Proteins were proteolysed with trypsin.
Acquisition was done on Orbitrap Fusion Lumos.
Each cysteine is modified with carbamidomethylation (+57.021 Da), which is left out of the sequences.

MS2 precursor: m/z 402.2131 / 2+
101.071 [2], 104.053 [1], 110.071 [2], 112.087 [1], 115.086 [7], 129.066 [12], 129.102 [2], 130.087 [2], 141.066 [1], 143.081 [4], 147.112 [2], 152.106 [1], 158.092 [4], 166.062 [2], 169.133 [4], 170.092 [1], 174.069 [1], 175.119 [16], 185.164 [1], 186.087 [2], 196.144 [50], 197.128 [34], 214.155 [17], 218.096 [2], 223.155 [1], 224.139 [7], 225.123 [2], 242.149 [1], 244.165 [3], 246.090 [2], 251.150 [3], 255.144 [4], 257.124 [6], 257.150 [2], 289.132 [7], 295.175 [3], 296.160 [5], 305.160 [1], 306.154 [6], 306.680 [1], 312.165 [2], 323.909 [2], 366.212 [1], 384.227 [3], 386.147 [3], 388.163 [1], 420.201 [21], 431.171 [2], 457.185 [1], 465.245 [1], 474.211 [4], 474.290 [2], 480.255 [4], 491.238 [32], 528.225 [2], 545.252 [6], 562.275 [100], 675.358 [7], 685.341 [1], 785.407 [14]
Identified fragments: a1 = 101.071, Imm-M = 104.053, Imm-R-NH3 = 112.087, int. AA-CO = 115.086, int. AA = 143.081, y1-NH3 = 158.092, y1 = 175.119, int. AN = 186.087, a2 = 214.155, int. NM-CO = 218.096, b2-H2O = 224.139, b2-NH3 = 225.123, b2 = 242.149, int. NM = 246.090, int. AAN = 257.124, y2-NH3 = 289.132, b3-H2O = 295.175, b3-NH3 = 296.160, b4-H2O = 366.212, b4 = 384.227, int. AANM = 388.163, y3 = 420.201, y4-NH3 = 474.211, b5-H2O = 480.255, y4 = 491.238, y5-NH3 = 545.252, y5 = 562.275, y6 = 675.358
Shortlist: {"QIAANMR": "99%"}
Formula: C32H58N12O10S
Theoretical neutral mass: 802.4120 Da
Intensity explained: 61%
Bond coverage: 5 of 6
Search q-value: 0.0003
Measured neutral mass: 802.412 Da
Order not shown by the fragments: N5-M6